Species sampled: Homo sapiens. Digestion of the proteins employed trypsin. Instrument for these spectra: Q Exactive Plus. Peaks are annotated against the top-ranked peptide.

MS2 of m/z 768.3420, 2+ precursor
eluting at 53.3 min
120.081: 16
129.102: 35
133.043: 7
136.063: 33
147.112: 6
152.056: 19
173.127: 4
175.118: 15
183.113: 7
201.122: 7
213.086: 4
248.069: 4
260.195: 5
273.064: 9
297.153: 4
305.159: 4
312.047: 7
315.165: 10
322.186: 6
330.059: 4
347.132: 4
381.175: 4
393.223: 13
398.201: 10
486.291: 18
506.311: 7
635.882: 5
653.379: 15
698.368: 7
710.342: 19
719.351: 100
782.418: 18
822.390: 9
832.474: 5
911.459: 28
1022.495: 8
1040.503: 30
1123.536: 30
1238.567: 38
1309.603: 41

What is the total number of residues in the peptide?
Peptide length = 12 residues.

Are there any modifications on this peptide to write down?
Yes. Modification entry: phosphorylation on T4.

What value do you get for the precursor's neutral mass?
That works out to 1534.669 Da: (m/z − 1.00728) × 2.

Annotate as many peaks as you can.
175.118,y1
322.186,y2
393.223,y3
506.311,y4
653.379,y5
782.418,y6
911.459,y7
1040.503,y8
315.165,b3
305.159,y2-17
1022.495,y8-18
1123.536,y9-98
1238.567,y10-98
1309.603,y11-98
183.113,b2-17
297.153,b3-18
398.201,b4-98
719.351,precursor-98^2+
120.081,imm. F

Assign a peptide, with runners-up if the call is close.
KADT[Phospho]EEEFLAFR (secure, 99%)

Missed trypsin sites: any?
1 skipped, after K1.

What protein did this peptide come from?
Proliferation marker protein Ki-67 (MKI67, P46013), residues 1761 to 1772.